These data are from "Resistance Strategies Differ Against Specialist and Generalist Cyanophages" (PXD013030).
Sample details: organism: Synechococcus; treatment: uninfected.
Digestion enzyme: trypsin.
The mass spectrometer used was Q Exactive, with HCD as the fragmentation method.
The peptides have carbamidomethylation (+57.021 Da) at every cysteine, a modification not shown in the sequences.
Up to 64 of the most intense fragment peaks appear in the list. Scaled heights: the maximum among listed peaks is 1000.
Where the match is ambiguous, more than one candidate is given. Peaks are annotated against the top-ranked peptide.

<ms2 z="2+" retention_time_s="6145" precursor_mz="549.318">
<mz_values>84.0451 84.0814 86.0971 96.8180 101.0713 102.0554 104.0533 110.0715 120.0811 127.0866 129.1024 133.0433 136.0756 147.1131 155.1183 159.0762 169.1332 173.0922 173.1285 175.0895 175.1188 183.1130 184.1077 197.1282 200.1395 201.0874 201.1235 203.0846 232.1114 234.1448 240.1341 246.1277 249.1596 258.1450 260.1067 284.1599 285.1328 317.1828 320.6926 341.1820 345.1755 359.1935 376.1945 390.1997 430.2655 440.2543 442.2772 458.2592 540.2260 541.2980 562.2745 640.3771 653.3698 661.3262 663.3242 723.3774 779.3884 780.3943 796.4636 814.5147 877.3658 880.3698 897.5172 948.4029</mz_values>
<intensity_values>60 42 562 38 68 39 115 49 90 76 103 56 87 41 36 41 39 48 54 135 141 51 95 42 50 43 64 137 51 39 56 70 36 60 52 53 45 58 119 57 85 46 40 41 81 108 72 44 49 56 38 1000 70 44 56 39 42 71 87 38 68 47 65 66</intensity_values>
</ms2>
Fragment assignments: y_6 = 640.3771, immonium L/I = 86.0971, y_1 = 175.1188, y_6^2+ = 320.6926, b_5-18 = 440.2543, y_8 = 796.4636, internal-STGV = 345.1755, a_5 = 430.2655, y_4 = 442.2772, y_9 = 897.5172, b_2 = 201.1235, internal-TGV = 258.1450, b_4-18 = 341.1820, internal-TGV-18 = 240.1341, a_2 = 173.1285, b_3-18 = 284.1599, b_2-18 = 183.1130, b_4 = 359.1935, b_5 = 458.2592, internal-VP = 197.1282, internal-TG = 159.0762, internal-VP-28 = 169.1332
Rank 1: LSTGVPTPGLR
Posterior probability: 0.99
PTMs: none
Calculated mass: 1096.6241 Da
Bonds covered: 6 of 10
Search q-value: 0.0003
Stretches of unproven order: L1-S2, P6-T7, P8-L10